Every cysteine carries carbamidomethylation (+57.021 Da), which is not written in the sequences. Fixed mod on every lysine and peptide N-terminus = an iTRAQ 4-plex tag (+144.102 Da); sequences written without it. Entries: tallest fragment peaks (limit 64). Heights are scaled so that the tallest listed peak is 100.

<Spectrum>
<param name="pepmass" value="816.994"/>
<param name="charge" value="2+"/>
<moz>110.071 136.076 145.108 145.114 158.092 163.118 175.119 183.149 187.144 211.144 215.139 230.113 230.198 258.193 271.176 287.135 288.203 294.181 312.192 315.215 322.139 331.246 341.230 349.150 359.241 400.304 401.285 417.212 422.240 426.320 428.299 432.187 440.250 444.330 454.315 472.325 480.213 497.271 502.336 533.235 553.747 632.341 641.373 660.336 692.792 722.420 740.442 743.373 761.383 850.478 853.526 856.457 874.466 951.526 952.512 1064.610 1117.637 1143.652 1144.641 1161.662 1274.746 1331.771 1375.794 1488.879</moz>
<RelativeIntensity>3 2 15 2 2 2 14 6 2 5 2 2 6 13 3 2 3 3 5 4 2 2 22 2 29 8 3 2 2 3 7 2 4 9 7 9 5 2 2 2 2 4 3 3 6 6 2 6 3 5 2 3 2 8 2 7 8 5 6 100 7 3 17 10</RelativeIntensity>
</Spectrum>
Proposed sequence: ITIPLTQGYTILR
P(correct): 99%
PTMs: only the fixed ones; Calculated mass: 1631.9732 Da; Explained intensity: 78%; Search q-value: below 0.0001; Species: Mus musculus; Measured neutral mass: 1631.973 Da
What each peak is: imm. Y 136.08, cleaved tag 145.11, y1-NH3 158.09, y1 175.12, internal-IP-CO 183.15, internal-TI-CO 187.14, internal-IP 211.14, internal-TI 215.14, internal-TQ 230.11, a1 230.20, b1 258.19, y2-NH3 271.18, internal-TQG 287.14, y2 288.20, internal-TIP-H2O 294.18, internal-TIP 312.19, internal-GYT 322.14, a2 331.25, b2-H2O 341.23, internal-QGY 349.15, b2 359.24, y3 401.29, internal-PLTQ 440.25, a3 444.33, b3-H2O 454.32, b3 472.33, internal-PLTQG 497.27, y4 502.34, internal-PLTQGY 660.34, y6 722.42, y7 850.48, y8 951.53, y9 1064.61, y10-H2O 1143.65, y10-NH3 1144.64, y10 1161.66, y11 1274.75, y12 1375.79

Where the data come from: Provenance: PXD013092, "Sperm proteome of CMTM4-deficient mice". The sample comes from Mus musculus. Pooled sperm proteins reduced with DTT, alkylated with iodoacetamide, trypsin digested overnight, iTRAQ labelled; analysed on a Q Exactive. Sample conditions: material: sperm; itraq mix: Cmtm4 knockout and wild type. The proteins had been digested by trypsin. Spectrometer: Q Exactive.